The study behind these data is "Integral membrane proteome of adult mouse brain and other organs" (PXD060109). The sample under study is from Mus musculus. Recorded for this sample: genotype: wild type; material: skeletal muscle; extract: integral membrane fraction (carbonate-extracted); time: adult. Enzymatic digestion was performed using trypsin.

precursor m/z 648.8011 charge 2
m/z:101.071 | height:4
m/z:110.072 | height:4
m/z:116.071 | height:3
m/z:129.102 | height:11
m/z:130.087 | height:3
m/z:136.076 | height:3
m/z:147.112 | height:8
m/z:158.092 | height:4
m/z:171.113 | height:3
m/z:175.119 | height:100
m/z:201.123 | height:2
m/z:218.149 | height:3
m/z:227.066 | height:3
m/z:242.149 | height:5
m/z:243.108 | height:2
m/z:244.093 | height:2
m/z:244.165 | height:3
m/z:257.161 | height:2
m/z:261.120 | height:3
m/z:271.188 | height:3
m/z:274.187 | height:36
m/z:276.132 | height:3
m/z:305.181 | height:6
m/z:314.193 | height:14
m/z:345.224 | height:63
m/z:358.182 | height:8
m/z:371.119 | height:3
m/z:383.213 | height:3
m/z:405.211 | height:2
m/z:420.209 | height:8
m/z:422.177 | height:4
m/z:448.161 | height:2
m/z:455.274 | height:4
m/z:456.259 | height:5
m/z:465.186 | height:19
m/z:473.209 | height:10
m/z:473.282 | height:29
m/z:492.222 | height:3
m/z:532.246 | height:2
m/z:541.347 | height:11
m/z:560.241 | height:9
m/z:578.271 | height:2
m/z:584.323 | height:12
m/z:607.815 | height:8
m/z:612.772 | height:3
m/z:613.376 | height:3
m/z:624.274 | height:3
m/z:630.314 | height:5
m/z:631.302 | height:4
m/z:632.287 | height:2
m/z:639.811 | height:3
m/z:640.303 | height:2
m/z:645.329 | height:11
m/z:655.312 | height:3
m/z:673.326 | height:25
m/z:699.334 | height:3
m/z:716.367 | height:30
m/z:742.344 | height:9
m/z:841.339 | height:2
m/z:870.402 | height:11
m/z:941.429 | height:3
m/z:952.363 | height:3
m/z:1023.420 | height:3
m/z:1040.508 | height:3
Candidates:
#1 SNRDSLC[Trioxidation]QAVR: 90%
Mods: trioxidation on C7; Formula: C48H85N19O21S; Theoretical neutral mass: 1295.5888 Da; Share of listed intensity explained: 57%; Bonds covered: 8 of 10; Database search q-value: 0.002; Residues whose order the peaks leave open: S1-R3
Peak labels: 101.07 imm Q, 158.09 y1-NH3+, 171.11 int AV, 175.12 y1+, 201.12 int SL, 257.16 y2-NH3+, 274.19 y2+, 345.22 y3+, 358.18 b3+, 455.27 y4-H2O+, 456.26 y4-NH3+, 473.21 b4+, 473.28 y4+, 532.25 a5+, 560.24 b5+, 624.27 y5+, 645.33 a6+, 655.31 b6-H2O+, 673.33 b6+, 1023.42 b9+